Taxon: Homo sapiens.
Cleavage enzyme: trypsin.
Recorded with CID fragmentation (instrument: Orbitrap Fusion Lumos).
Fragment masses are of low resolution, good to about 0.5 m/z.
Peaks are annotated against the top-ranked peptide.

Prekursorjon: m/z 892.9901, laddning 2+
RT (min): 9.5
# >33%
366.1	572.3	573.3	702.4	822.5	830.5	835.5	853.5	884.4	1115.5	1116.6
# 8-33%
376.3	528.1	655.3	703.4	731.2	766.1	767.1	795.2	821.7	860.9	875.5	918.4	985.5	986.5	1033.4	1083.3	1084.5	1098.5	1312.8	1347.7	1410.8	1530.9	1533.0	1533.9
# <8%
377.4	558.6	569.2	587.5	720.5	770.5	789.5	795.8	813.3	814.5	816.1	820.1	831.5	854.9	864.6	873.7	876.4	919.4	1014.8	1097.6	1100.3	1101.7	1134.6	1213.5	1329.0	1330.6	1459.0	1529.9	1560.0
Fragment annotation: y1 at 376.3, y3 at 572.3, y7 at 1083.3, b1 at 587.5, b2 at 702.4, b3 at 789.5, b4 at 918.4, b6 at 1213.5, y4-H3PO4 at 655.3, y7-H3PO4 at 985.5, y8-H3PO4 at 1100.3, b6-H3PO4 at 1115.5, b4 13C at 919.4, y7-H3PO4 13C at 986.5
Best hit: (+229.16)-K(+229.16)DSENT(+79.97)PVK(+229.16) (0.98)
Mods: a TMT 6/10/11-plex tag on the N-terminus, a TMT 6/10/11-plex tag on K1, phosphorylation on T6 and a TMT 6/10/11-plex tag on K9 | Molecular formula: C66[13C]12H133N15[15N]3O26P | Precursor mass error: -1.9 ppm | Intensity explained: 24% | Bonds covered: 6 of 8 | Taxon: Homo sapiens | Residues whose order the peaks leave open: N5-T6, P7-V8